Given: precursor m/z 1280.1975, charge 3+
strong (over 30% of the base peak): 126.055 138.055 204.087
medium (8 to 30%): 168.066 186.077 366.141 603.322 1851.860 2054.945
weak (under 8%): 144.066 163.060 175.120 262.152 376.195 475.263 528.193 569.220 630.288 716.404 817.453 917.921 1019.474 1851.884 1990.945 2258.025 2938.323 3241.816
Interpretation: WTNDLGSNM[Oxidation]TIGAVNSR plus an N-glycan near 1986 Da; its composition is open, taking the precursor as the M+1 isotope peak
How sure: 0.90
Peaks accounted for: oxonium HexNAc fragment 138.055; oxonium HexNAc fragment 144.066; oxonium HexNAc-2H2O 168.066; y1+ 175.120; oxonium HexNAc-H2O 186.077; oxonium HexNAc 204.087; y2+ 262.152; oxonium HexHexNAc 366.141; y3+ 376.195; y4+ 475.263; oxonium Hex2HexNAc 528.193; y6+ 603.322; b5+ 630.288; y7+ 716.404; y8+ 817.453; Y0+ 1851.860; Y1+ 2054.945; Y2+ 2258.025

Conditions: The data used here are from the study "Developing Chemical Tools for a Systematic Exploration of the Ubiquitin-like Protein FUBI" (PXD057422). Taxon: Homo sapiens. Protein cleavage by trypsin. The measurements were made on Orbitrap Exploris 480. Charge deconvolution was applied to those fragments whose charge was readable.